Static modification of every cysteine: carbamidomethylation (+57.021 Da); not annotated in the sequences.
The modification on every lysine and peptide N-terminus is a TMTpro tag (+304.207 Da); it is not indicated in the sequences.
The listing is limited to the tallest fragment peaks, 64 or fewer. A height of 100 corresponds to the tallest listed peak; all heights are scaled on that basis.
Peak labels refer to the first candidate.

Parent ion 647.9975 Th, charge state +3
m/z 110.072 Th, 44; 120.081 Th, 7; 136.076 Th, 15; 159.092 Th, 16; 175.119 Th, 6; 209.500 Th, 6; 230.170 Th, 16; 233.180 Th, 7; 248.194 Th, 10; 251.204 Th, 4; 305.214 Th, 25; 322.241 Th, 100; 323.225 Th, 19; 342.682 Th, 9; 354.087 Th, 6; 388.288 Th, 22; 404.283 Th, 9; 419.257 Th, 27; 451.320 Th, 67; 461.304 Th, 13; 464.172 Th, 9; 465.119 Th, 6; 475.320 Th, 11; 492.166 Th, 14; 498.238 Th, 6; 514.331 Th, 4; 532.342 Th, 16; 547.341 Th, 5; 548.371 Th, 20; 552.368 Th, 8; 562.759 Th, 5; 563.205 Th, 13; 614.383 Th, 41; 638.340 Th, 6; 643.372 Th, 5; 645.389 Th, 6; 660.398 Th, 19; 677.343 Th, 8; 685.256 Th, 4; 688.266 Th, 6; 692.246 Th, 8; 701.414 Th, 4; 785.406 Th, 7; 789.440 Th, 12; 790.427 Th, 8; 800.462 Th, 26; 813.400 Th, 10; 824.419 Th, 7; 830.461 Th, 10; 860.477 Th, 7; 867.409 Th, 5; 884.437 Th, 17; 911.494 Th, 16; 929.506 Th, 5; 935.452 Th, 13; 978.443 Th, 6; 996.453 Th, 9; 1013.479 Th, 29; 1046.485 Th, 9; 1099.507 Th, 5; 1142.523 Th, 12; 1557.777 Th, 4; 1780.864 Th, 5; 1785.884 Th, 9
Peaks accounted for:
136.076,Imm-Y
159.092,Imm-W
305.214,tag ion
354.087,int. E(+23.96)AE
419.257,b1
451.320,y1
514.331,b2-H2O
532.342,b2
614.383,y2
643.372,b3-NH3
660.398,b3
785.406,a4
800.462,y3
813.400,b4
867.409,b5-NH3
884.437,b5
911.494,y4-H2O
929.506,y4
996.453,b6-NH3
1013.479,b6
1142.523,b7
Interpretation: NLQEAEEWYK with an aluminium ion in place of three protons (+23.958 Da) (unlocalised)
Confidence in the match: 90%
Next best: n/a
Observed mass: 1940.971 Da

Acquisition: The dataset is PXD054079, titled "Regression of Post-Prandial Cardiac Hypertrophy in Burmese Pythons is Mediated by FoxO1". Taxonomy: Python bivittatus. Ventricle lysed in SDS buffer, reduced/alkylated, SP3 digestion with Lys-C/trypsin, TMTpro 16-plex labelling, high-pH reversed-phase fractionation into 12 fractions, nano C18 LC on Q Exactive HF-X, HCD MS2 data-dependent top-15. The sample: material: heart ventricle tissue; mixed: pooled feeding timepoints (TMT multiplex). Proteolysis: trypsin. Data acquired on Q Exactive HF-X. Note that fragments of known charge are reported as if singly charged.